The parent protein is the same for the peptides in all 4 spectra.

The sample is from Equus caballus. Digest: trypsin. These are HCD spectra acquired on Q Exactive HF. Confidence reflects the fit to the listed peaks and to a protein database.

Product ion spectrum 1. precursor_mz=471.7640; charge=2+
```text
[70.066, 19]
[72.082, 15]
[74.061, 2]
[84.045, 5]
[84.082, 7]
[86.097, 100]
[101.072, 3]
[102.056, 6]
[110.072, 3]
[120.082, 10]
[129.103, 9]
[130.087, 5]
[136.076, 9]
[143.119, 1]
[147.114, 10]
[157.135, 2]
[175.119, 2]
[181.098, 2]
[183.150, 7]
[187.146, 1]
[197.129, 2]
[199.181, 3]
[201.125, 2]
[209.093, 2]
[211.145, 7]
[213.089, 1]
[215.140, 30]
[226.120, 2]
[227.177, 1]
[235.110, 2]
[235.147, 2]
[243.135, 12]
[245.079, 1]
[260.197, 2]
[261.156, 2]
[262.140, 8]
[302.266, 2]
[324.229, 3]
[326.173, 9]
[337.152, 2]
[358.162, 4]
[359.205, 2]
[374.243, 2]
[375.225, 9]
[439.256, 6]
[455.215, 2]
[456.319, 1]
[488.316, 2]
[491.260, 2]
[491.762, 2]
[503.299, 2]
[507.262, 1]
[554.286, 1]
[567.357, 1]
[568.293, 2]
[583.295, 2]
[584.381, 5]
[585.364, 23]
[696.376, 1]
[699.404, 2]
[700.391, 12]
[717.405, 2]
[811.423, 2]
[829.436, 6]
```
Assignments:
* 147.114 = y1 +K
* 262.140 = y2 +N(+0.98)
* 375.225 = y3 +L
* 585.364 = y5 +PL
* 700.391 = y6 +D
* 829.436 = y7 +E
* 243.135 = b2 +LE
* 358.162 = b3 +D
* 455.215 = b4 +P
* 129.103 = y1-H2O
* 130.087 = y1-NH3
* 811.423 = y7-H2O
* 215.140 = a2
* 183.150 = int. PL-CO
* 199.181 = int. LL-CO
* 211.145 = int. PL
* 213.089 = int. DP
* 227.177 = int. LL
* 245.079 = int. ED
* 324.229 = int. PLL
* 326.173 = int. DPL
* 439.256 = int. DPLL
* 70.066 = imm P
* 84.045 = imm E-H2O
* 84.082 = imm K-NH3
* 86.097 = imm L/I
* 102.056 = imm E
Sequences that fit:
1. LEDPLLN(+0.98)K	98%

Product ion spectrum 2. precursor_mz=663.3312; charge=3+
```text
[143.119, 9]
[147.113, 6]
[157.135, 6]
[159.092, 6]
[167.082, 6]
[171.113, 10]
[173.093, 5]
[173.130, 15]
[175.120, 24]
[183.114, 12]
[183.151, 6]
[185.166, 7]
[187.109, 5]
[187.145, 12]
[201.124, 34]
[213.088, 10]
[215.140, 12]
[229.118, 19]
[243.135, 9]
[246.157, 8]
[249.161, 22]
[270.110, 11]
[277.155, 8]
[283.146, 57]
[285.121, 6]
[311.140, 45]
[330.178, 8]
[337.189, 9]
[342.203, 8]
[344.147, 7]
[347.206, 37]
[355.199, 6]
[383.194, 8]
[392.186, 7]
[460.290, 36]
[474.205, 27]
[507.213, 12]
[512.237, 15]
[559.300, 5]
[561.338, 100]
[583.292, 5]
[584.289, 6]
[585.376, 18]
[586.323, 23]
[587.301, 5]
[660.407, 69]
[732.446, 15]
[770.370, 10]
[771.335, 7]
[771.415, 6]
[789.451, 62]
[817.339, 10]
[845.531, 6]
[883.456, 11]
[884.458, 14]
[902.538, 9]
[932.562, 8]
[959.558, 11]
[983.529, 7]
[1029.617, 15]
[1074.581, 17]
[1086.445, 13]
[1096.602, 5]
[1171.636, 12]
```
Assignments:
* 175.120 = y1 +R
* 246.157 = y2 +A
* 347.206 = y3 +T
* 460.290 = y4 +I
* 561.338 = y5 +T
* 660.407 = y6 +V
* 789.451 = y7 +E
* 902.538 = y8 +L
* 959.558 = y9 +G
* 1074.581 = y10 +N(+0.98)
* 1171.636 = y11 +P
* 586.323 = y11^2+
* 311.140 = b2 +FY
* 474.205 = b3 +Y
* 817.339 = b6 +IDD
* 1086.445 = b9 +PN(+0.98)G
* 330.178 = y3-NH3
* 283.146 = a2
* 143.119 = int. GL-CO
* 171.113 = int. GL
* 173.093 = int. TA
* 173.130 = int. VT-CO
* 183.114 = int. VT-H2O
* 187.145 = int. TI-CO
* 201.124 = int. VT
* 213.088 = int. DP
* 215.140 = int. TI
* 229.118 = int. ID
* 243.135 = int. LE
* 249.161 = int. YI-CO
* 270.110 = int. PN(+0.98)G
* 277.155 = int. YI
* 342.203 = int. LEV
* 344.147 = int. IDD
* 383.194 = int. PN(+0.98)GL
* 392.186 = int. YID
* 507.213 = int. YIDD
* 512.237 = int. PN(+0.98)GLE
Sequences that fit:
1. FYYIDDPN(+0.98)GLEVTITAR	99%

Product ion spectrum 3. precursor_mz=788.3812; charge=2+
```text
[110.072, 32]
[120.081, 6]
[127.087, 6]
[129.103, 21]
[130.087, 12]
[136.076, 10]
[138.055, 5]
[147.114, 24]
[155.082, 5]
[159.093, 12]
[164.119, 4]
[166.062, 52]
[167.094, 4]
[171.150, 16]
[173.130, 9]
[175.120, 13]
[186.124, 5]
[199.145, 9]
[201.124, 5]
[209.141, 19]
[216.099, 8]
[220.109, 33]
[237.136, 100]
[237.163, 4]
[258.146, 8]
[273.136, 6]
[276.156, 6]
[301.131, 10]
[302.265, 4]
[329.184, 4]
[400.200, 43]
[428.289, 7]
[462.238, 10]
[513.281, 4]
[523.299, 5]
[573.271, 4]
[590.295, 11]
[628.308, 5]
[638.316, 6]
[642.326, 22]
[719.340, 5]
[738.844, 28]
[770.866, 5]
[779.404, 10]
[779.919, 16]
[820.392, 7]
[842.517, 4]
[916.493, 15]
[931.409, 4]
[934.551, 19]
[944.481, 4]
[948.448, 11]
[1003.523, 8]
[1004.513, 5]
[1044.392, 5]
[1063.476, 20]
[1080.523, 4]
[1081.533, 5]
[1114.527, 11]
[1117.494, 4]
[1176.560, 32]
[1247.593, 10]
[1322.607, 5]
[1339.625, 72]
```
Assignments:
* 147.114 = y1 +K
* 276.156 = y2 +E
* 462.238 = y3 +W
* 590.295 = y4 +Q
* 719.340 = y5 +E
* 820.392 = y6 +T
* 948.448 = y7 +Q
* 1063.476 = y8 +D
* 1176.560 = y9 +L
* 1339.625 = y10 +Y
* 738.844 = y11^2+ +H
* 237.136 = b2 +VH
* 400.200 = b3 +Y
* 513.281 = b4 +L
* 628.308 = b5 +D
* 1114.527 = b9
* 129.103 = y1-H2O
* 130.087 = y1-NH3
* 258.146 = y2-H2O
* 573.271 = y4-NH3
* 1322.607 = y10-NH3
* 209.141 = a2
* 273.136 = int. HY-CO
* 301.131 = int. HY
* 110.072 = imm H
* 136.076 = imm Y
* 159.093 = imm W
Sequences that fit:
1. VHYLDQTEQWEK	99%

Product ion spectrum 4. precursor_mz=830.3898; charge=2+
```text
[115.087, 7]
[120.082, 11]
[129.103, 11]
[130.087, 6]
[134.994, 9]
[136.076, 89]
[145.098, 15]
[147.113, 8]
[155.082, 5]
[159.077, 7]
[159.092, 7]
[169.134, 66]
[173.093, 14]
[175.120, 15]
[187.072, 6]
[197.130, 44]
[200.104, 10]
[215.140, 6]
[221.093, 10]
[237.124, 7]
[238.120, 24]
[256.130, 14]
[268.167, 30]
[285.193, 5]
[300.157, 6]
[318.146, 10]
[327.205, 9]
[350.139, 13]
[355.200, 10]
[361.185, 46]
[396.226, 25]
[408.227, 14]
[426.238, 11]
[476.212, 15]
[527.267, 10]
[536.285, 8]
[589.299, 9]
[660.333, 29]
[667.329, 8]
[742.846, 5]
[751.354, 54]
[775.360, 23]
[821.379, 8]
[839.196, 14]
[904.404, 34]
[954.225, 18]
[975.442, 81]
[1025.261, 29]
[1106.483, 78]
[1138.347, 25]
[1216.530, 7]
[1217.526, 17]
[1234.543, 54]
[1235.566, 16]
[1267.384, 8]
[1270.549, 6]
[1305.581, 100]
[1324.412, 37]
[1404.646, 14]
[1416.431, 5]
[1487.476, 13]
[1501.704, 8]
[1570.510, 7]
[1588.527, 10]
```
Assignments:
* 175.120 = y1 +R
* 361.185 = y3 +GE
* 476.212 = y4 +D
* 589.299 = y5 +I
* 660.333 = y6 +A
* 775.360 = y7 +D
* 904.404 = y8 +E
* 975.442 = y9 +A
* 1106.483 = y10 +M
* 1234.543 = y11 +Q
* 1305.581 = y12 +A
* 1404.646 = y13 +V
* 1501.704 = y14 +P
* 751.354 = y14^2+
* 159.077 = b2 +GT
* 256.130 = b3 +P
* 355.200 = b4 +V
* 426.238 = b5 +A
* 1216.530 = y11-H2O
* 1217.526 = y11-NH3
* 742.846 = y14-NH3^2+
* 238.120 = b3-H2O
* 408.227 = b5-H2O
* 536.285 = b6-H2O
* 667.329 = b7-H2O
* 327.205 = a4
* 821.379 = precursor-H2O^2+
* 169.134 = int. PV-CO
* 187.072 = int. DA
* 197.130 = int. PV
* 200.104 = int. AQ
* 268.167 = int. PVA
* 300.157 = int. DAI
* 396.226 = int. PVAQ
* 527.267 = int. PVAQM
Sequences that fit:
1. GTPVAQMAEDAIDGER	99%

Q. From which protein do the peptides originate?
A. Complement C3 (C3, A0A9L0RG95).